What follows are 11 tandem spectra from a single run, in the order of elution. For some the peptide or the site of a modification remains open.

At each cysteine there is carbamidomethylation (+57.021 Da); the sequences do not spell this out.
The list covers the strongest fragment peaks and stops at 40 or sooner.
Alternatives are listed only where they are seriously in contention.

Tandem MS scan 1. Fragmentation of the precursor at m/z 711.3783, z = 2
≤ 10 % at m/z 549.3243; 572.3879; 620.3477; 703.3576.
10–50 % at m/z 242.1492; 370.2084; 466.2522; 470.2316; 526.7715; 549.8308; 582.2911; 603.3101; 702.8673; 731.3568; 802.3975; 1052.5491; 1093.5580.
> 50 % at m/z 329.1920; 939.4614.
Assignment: LQQLHAQHHPRG (firm)
Chemical formula: C61H96N24O16; Measured neutral mass: 1420.742 Da
Annotated peaks: y3 329.1920, y4 466.2522, y5 603.3101, y6 731.3568, y7 802.3975, y8 939.4614, y8++ 470.2316, y9 1052.5491, y9++ 526.7715, b2 242.1492, b3 370.2084, b5 620.3477, b9 1093.5580, y10-NH3++ 582.2911, precursor-NH3++ 702.8673

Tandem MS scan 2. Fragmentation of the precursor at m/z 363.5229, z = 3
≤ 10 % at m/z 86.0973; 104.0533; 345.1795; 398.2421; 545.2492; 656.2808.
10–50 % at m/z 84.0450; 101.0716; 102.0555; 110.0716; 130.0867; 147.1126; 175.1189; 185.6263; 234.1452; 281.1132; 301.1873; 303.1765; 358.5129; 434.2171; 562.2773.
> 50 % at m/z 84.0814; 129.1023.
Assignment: KATPEQMQR (firm)
Chemical formula: C44H77N15O15S; Measured neutral mass: 1087.547 Da
Annotated peaks: y1 175.1189, y2 303.1765, y3 434.2171, y4 562.2773, b3 301.1873, b4 398.2421, y4-NH3 545.2492, imm(E-H2O) 84.0450, imm(K-NH3) 84.0814, imm(Q) 101.0716, imm(E) 102.0555, imm(M) 104.0533

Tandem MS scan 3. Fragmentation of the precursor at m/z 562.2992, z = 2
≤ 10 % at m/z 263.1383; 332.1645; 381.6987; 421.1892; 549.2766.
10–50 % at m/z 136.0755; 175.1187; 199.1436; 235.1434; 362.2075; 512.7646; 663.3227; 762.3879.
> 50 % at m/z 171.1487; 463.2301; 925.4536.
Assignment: VVYVNKMDR (firm)
Chemical formula: C49H82N14O14S; Measured neutral mass: 1122.584 Da
Annotated peaks: y1 175.1187, y3 421.1892, y4 549.2766, y5 663.3227, y5++ 332.1645, y6 762.3879, y6++ 381.6987, y7 925.4536, y7++ 463.2301, y8++ 512.7646, b2 199.1436, b3 362.2075, a2 171.1487, VY-CO internal 235.1434, VY internal 263.1383, imm(Y) 136.0755

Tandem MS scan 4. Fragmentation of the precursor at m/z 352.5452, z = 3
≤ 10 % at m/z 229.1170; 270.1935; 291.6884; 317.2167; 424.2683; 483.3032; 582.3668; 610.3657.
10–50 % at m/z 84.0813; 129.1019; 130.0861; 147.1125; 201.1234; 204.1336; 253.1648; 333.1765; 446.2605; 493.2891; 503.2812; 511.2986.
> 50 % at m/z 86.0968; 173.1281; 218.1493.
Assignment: LRPGSVLDAK (firm)
Chemical formula: C46H82N14O14; Measured neutral mass: 1054.614 Da
Annotated peaks: y1 147.1125, y2 218.1493, y3 333.1765, y4 446.2605, b2 270.1935, b4 424.2683, b5 511.2986, b6 610.3657, y1-H2O 129.1019, y1-NH3 130.0861, y2-NH3 201.1234, b2-NH3 253.1648, b5-H2O 493.2891, a5 483.3032, LD internal 229.1170, imm(K-NH3) 84.0813, imm(L/I) 86.0968

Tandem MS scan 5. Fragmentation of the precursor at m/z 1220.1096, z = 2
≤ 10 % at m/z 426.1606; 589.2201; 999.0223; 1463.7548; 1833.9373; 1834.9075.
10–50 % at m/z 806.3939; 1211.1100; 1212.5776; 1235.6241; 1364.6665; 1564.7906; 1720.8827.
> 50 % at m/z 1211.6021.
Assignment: QQADYIGVTVEGPFKPHAYRY (good)
Chemical formula: C113H163N29O32; Measured neutral mass: 2438.205 Da
Annotated peaks: y6 806.3939, y10 1235.6241, y11 1364.6665, y12 1463.7548, y13 1564.7906, y15 1720.8827, y16 1833.9373, y17++ 999.0223, b4-NH3 426.1606, b5-NH3 589.2201, precursor-H2O++ 1211.1100, precursor-NH3++ 1211.6021

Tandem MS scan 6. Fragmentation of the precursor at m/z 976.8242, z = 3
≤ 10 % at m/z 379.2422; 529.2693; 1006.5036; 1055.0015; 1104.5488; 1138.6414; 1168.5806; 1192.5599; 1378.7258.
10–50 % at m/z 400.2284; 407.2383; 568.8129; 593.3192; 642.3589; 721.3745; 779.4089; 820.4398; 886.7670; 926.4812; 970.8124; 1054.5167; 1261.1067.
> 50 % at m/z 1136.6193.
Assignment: VAVHWQVADGEQASANQPLFHLEGPAR at M+1 (good)
Chemical formula: C130H195N39O39; Measured neutral mass: 2927.451 Da (M+1 peak)
Annotated peaks: y4 400.2284, y5 529.2693, y6 642.3589, y7 779.4089, y8 926.4812, y10 1136.6193, y10++ 568.8129, y12 1378.7258, y20++ 1054.5167, y23++ 1261.1067, y24+++ 886.7670, b4 407.2383, b5 593.3192, b6 721.3745, b7 820.4398, b9 1006.5036, b11 1192.5599, a4 379.2422, precursor-NH3+++ 970.8124

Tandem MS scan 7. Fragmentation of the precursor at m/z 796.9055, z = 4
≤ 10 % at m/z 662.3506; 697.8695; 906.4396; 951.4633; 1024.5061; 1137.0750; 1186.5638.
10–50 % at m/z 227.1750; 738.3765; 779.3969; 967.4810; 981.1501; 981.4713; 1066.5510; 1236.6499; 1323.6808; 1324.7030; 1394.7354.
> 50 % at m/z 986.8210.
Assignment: IIGNATDEVKEIESQYASGLVTQGEKYNK (good)
Chemical formula: C138H222N36O50; Measured neutral mass: 3183.593 Da
Annotated peaks: y6 738.3765, y8 967.4810, y9 1066.5510, y11 1236.6499, y12 1323.6808, y12++ 662.3506, y13 1394.7354, y13++ 697.8695, y14++ 779.3969, y17++ 951.4633, y27+++ 986.8210, y28+++ 1024.5061, b2 227.1750

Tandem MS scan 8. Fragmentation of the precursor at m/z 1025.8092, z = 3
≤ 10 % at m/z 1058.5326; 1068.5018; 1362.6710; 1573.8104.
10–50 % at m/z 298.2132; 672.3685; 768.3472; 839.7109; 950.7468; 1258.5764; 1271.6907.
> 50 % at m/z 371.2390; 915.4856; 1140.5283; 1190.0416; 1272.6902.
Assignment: LLAMMHGADCLLVDGTLWEDDEMQRR (tentative)
Measured neutral mass: 3074.406 Da
Annotated peaks: y12++ 768.3472, y17++ 1068.5018, y20++ 1190.0416, y21++ 1258.5764, b3 298.2132

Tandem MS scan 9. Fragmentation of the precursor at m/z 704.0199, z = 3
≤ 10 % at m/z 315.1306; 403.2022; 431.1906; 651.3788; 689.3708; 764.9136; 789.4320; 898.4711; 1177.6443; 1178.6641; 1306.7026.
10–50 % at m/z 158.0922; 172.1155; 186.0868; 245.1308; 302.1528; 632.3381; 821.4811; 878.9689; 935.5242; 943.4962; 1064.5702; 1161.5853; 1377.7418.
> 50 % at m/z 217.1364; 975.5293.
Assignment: NAESMSLAEIENGIATFGKK (firm)
Chemical formula: C90H148N24O32S; Measured neutral mass: 2109.038 Da
Annotated peaks: y6 651.3788, y8 821.4811, y9 935.5242, y10 1064.5702, y11 1177.6443, y12 1306.7026, y13 1377.7418, y13++ 689.3708, y15++ 789.4320, y17++ 898.4711, b2 186.0868, b3 315.1306, a2 158.0922, MSLA internal 403.2022

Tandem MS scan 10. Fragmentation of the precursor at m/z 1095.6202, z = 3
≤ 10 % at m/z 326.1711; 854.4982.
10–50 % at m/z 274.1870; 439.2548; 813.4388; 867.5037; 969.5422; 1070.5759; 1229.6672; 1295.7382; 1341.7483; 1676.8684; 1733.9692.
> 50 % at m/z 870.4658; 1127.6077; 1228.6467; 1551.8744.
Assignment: ADKKAQLVIEGAAPVELPILTGTVGPDVIDVR (good)
Chemical formula: C147H250N38O46; Measured neutral mass: 3283.839 Da
Annotated peaks: y2 274.1870, y7 813.4388, y8 870.4658, y9 969.5422, y10 1070.5759, y11 1127.6077, y12 1228.6467, y13 1341.7483, y15 1551.8744, b8 854.4982, b13 1295.7382, b17 1733.9692, b17++ 867.5037, PVE internal 326.1711, PVEL internal 439.2548

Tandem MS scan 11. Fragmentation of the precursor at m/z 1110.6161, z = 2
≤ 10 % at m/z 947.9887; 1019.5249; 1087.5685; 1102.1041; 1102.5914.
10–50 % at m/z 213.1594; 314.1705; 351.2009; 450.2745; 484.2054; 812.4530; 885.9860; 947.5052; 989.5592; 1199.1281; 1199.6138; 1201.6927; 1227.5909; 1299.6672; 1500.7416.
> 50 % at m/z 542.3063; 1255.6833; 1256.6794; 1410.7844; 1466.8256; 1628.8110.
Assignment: GINELNIGHALVAHALFVGFK (good)
Chemical formula: C104H162N28O26; Measured neutral mass: 2219.218 Da
Annotated peaks: y3 351.2009, y4 450.2745, y9 989.5592, y11 1201.6927, y14 1466.8256, b10 1019.5249, b16++ 812.4530, b17++ 885.9860, precursor-NH3++ 1102.1041

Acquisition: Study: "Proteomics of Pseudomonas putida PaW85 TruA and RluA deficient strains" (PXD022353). Species of origin: Pseudomonas putida KT2440. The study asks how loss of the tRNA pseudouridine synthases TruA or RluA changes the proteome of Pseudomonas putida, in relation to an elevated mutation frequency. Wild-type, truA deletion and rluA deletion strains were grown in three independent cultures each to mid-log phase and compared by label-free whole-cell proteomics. Sample conditions: strain: PaW85 (KT2440 isogenic); material: whole cells; genotype: wild type; medium: M9 glucose + casamino acids; time: mid-log phase. The proteins had been digested by trypsin. MS instrument: LTQ Orbitrap XL.